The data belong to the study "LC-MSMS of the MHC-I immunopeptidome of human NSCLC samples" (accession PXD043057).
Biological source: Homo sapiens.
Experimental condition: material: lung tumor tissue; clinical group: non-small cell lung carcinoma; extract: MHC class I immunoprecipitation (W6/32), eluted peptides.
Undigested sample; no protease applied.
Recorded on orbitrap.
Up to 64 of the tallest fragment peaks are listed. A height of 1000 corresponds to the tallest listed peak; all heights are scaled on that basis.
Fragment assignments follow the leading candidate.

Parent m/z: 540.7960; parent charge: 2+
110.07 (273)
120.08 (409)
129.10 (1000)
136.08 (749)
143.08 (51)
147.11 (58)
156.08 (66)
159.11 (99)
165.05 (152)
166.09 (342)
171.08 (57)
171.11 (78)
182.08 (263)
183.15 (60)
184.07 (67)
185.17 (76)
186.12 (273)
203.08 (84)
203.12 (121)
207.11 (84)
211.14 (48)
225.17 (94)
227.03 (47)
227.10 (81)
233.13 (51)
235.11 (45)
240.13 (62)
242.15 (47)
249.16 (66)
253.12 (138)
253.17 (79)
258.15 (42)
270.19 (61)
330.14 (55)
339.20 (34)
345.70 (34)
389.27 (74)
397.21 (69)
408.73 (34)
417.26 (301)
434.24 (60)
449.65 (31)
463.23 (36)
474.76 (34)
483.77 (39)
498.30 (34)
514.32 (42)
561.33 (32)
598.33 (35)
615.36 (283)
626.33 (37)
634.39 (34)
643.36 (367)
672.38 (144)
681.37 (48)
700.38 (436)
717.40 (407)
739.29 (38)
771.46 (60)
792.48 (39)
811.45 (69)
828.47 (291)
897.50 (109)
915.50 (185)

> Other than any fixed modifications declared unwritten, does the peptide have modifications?
No modifications to list.

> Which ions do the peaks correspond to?
166.09 y1 +F; 253.12 y2 +S; 270.19 b2 +RI; 417.26 b3 +F; 514.32 b4 +P; 643.36 b5 +E; 700.38 b6 +G; 828.47 b7 +K; 915.50 b8 +S; 235.11 y2-H2O; 253.17 b2-NH3; 626.33 b5-NH3; 811.45 b7-NH3; 897.50 b8-H2O; 389.27 a3; 615.36 a5; 672.38 a6; 120.08 imm F

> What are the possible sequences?
RIFPEGKSF (99%)

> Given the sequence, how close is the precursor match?
Theory gives m/z 540.7955; the error is then +1.0 ppm.